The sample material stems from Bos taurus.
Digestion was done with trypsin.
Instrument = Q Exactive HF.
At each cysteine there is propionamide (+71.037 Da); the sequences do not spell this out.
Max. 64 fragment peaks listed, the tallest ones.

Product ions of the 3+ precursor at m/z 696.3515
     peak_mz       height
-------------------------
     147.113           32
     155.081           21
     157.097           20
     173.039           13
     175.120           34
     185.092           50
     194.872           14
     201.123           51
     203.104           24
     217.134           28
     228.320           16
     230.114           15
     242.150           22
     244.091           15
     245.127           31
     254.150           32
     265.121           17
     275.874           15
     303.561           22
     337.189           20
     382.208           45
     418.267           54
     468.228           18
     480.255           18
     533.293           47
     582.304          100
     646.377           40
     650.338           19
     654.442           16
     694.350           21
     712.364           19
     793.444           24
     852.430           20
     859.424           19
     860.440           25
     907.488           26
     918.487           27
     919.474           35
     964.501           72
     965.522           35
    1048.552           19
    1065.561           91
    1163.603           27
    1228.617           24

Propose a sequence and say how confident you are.
TTQPGVQFYTGNFLDGTLK
Probability: 0.99
Lower-ranked matches: none close

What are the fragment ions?
y1 = 147.113, internal-PG = 155.081, internal-GV = 157.097, b2-H2O = 185.092, y4-NH3²⁺ = 201.123, b2 = 203.104, internal-TQ = 230.114, internal-PGV = 254.150, internal-YT = 265.121, internal-QPGV = 382.208, y4 = 418.267, y5 = 533.293, y6 = 646.377, b7-H2O = 694.350, b7 = 712.364, y7 = 793.444, b8 = 859.424, y8 = 907.488, y9 = 964.501, y10 = 1065.561, y11 = 1228.617

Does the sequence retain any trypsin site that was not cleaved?
No missed sites.